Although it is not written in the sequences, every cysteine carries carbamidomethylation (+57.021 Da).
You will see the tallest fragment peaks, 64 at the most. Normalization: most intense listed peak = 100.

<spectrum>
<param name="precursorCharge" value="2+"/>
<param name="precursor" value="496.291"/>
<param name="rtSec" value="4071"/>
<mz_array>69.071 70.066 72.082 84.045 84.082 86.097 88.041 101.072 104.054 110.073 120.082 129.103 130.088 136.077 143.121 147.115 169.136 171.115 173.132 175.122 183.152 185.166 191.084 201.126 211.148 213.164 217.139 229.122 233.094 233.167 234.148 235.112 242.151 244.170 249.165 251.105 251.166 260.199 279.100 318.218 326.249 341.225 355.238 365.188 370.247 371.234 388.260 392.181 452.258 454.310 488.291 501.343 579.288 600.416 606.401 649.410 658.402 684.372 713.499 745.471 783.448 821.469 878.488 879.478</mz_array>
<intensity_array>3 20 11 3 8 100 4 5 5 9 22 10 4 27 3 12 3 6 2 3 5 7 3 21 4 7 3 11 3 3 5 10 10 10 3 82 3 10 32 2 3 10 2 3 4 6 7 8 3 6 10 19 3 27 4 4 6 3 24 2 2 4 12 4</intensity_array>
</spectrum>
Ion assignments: 147.115 = y(1), 244.170 = y(2), 488.291 = y(4), 658.402 = y(6), 821.469 = y(7), 878.488 = y(8), 171.115 = b(2), 129.103 = y(1)-H2O, 130.088 = y(1)-NH3, 143.121 = a(2), 70.066 = imm(P), 84.082 = imm(K-NH3), 86.097 = imm(L/I), 120.082 = imm(F), 136.077 = imm(Y)
Assignment: IGYGLPFPK [85%]
Mods: none
Formula: C50H74N10O11
Calculated mass: 990.5539 Da
Explained intensity: 38%
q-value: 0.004
Species: Homo sapiens
Specificity: one end was not made by the enzyme
Residues whose order the peaks leave open: G4-L5, P6-F7

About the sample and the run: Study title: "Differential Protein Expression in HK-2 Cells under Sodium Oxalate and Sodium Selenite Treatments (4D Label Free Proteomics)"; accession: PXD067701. The origin of the sample is Homo sapiens. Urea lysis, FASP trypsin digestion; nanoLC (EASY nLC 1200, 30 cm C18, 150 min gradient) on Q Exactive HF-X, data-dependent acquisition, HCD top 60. Recorded for this sample: strain: HK-2; material: cells. The enzyme used for digestion was trypsin. The technique used to fragment the peptides was HCD.